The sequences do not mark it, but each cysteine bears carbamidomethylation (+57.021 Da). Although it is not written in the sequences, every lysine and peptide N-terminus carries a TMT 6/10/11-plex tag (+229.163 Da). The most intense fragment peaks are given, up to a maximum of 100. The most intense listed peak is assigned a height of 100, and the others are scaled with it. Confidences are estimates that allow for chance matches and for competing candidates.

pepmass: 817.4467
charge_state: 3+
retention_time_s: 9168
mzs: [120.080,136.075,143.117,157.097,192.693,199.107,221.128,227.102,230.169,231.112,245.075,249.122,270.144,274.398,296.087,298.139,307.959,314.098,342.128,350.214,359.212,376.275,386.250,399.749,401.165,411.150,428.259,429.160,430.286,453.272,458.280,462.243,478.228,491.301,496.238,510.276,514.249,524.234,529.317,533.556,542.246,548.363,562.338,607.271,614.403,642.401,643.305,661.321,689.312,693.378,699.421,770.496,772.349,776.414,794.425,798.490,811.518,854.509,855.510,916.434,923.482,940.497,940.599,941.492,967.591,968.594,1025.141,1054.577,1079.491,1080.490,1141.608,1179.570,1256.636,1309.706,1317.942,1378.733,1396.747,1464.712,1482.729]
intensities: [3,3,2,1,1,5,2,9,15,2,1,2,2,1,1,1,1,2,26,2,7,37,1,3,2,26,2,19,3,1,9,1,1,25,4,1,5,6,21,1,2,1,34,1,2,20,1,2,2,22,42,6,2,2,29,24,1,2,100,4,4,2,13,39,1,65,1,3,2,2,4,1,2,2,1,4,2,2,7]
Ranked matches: {"EVALGVGIPEDSIFTMADK": "very strong"}
Modifications: only the fixed ones
Formula: C104[13C]8H182N22[15N]2O34S
Calculated monoisotopic mass: 2449.3180 Da
Error: +0.1 ppm
Intensity explained: 87%
Bonds covered: 17 of 18
Taxon: Felis catus
Annotated peaks: {"376.275": "y1 +K", "491.301": "y2 +D", "562.338": "y3 +A", "693.378": "y4 +M", "794.425": "y5 +T", "941.492": "y6 +F", "1054.577": "y7 +I", "1141.608": "y8 +S", "1256.636": "y9 +D", "1482.729": "y11 +PE", "359.212": "b1 +E", "458.280": "b2 +V", "529.317": "b3 +A", "642.401": "b4 +L", "699.421": "b5 +G", "798.490": "b6 +V", "855.510": "b7 +G", "968.594": "b8 +I", "1309.706": "b11 +PED", "1396.747": "b12 +S", "776.414": "y5-H2O", "923.482": "y6-H2O", "462.243": "y6-H2O²⁺", "1464.712": "y11-H2O", "1378.733": "b12-H2O", "430.286": "a2", "614.403": "a4", "770.496": "a6", "940.599": "a8", "157.097": "internal-GV", "199.107": "internal-PE-CO", "221.128": "internal-FT-CO", "227.102": "internal-PE", "231.112": "internal-FT-H2O", "245.075": "internal-ED", "249.122": "internal-FT", "342.128": "internal-PED", "429.160": "internal-PEDS", "542.246": "internal-PEDSI", "689.312": "internal-PEDSIF", "120.080": "imm F", "230.169": "tag ion"}

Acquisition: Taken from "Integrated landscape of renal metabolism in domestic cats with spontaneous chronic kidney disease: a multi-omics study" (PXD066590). Origin (species): Felis catus. The study profiles metabolic reprogramming in the kidneys of domestic cats with spontaneous chronic kidney disease, comparing healthy controls, early-stage (IRIS 1/2) and late-stage (IRIS 3/4) CKD. Renal cortex and medulla proteomes were measured with TMT 6-plex multiplexing, with pooled reference channels in every set, alongside serum metabolomics and tissue RNA-seq. Sample conditions: material: kidney cortex. Digestion enzyme: trypsin. Spectra were acquired on Orbitrap Fusion Lumos.